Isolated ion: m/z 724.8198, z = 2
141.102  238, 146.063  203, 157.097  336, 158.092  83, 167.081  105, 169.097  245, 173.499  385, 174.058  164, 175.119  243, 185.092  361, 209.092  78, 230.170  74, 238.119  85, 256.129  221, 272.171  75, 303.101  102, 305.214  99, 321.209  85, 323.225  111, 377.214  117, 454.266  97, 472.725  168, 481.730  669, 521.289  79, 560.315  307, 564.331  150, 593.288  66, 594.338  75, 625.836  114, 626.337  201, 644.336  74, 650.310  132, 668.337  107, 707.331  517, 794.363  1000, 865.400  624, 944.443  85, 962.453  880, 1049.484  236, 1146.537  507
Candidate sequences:
1) (+42.01)-MEPSPASGGSETTR, 99%
Mass error: +0.1 ppm
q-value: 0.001
From protein: Probable proton-coupled zinc antiporter SLC30A3 (Slc30a3, Q6QIX3)
Protein positions: 1-14
Residues whose order the peaks leave open: S10-E11
Identified fragments: y1+ +R at 175.119; y3+ +TT at 377.214; y5+ +SE at 593.288; y6+ +G at 650.310; y7+ +G at 707.331; y8+ +S at 794.363; y9+ +A at 865.400; y10+ +P at 962.453; y10++ at 481.730; y11+ +S at 1049.484; y12+ +P at 1146.537; b1+ +(+42.01)-M at 174.058; b2+ +E at 303.101; y1-NH3+ at 158.092; y10-H2O+ at 944.443; y10-H2O++ at 472.725; a1+ at 146.063; int(PA-CO) at 141.102; int(PS-CO) at 157.097; int(PS-H2O) at 167.081; int(PA) at 169.097; int(PS) at 185.092; int(SPA-H2O) at 238.119; int(SPA) at 256.129

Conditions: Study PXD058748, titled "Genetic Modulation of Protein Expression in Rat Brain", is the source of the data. The biological source of the sample is Rattus norvegicus. Enzyme: trypsin. Instrument: Orbitrap Fusion; fragmentation: HCD.